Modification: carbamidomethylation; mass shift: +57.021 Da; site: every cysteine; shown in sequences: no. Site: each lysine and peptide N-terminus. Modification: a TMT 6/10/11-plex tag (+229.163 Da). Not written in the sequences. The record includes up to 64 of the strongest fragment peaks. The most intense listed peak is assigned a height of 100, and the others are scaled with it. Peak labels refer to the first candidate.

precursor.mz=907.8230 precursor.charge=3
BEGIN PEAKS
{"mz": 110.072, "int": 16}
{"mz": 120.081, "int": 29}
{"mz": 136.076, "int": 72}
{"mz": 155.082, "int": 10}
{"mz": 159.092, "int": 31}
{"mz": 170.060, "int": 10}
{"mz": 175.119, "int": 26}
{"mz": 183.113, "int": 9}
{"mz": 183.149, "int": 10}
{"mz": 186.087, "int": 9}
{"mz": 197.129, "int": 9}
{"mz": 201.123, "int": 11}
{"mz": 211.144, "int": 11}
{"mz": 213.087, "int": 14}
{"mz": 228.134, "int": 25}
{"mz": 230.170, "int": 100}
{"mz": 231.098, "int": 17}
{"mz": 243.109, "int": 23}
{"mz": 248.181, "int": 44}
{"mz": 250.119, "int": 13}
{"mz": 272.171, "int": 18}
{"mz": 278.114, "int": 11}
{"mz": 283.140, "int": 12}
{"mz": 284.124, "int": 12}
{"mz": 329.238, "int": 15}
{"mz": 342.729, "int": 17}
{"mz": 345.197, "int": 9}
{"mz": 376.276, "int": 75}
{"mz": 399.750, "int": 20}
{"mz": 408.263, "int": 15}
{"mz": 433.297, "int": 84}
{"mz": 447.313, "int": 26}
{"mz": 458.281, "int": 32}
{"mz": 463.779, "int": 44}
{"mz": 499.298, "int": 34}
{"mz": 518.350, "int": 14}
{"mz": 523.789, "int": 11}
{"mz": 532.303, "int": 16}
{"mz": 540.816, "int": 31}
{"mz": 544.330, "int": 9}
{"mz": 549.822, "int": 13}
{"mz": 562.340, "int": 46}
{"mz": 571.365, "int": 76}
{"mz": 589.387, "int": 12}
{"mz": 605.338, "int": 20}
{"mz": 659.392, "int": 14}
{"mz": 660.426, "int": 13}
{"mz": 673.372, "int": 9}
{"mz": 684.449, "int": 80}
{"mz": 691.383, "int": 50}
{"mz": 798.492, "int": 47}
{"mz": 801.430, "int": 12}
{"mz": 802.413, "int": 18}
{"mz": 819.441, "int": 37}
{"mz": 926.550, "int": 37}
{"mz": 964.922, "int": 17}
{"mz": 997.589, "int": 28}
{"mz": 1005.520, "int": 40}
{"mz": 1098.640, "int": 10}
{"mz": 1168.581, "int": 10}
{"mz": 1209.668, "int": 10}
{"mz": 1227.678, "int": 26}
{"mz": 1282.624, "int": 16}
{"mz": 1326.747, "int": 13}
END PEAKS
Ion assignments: 376.276 [y1]; 433.297 [y2]; 562.340 [y3]; 691.383 [y4]; 819.441 [y5]; 1005.520 [y6]; 1168.581 [y7]; 1282.624 [y8]; 329.238 [b1]; 458.281 [b2]; 571.365 [b3]; 684.449 [b4]; 798.492 [b5]; 926.550 [b6]; 997.589 [b7]; 1098.640 [b8]; 1227.678 [b9]; 1326.747 [b10]; 544.330 [y3-H2O]; 673.372 [y4-H2O]; 801.430 [y5-H2O]; 802.413 [y5-NH3]; 1209.668 [b9-H2O]; 213.087 [int TE-H2O]; 228.134 [int LN]; 231.098 [int TE]; 243.109 [int NQ]; 250.119 [int NY-CO]; 278.114 [int NY]; 136.076 [imm(Y)]; 159.092 [imm(W)]; 230.170 [whole tag]
Proposed peptides: {"VELLNQATEVINYWQEEGK": 0.99}
Formula: C117[13C]8H195N27[15N]2O38
Theoretical neutral mass: 2720.4427 Da
Explained intensity: 66%
Cleavages seen: 18 of 18
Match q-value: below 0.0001
Taxon: Synechococcus elongatus

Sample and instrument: The analysed material came from Synechococcus elongatus PCC 7942 = FACHB-805. Recorded for this sample: strain: PCC 7942. Protease for the digest: trypsin. Acquisition instrument: Q Exactive HF.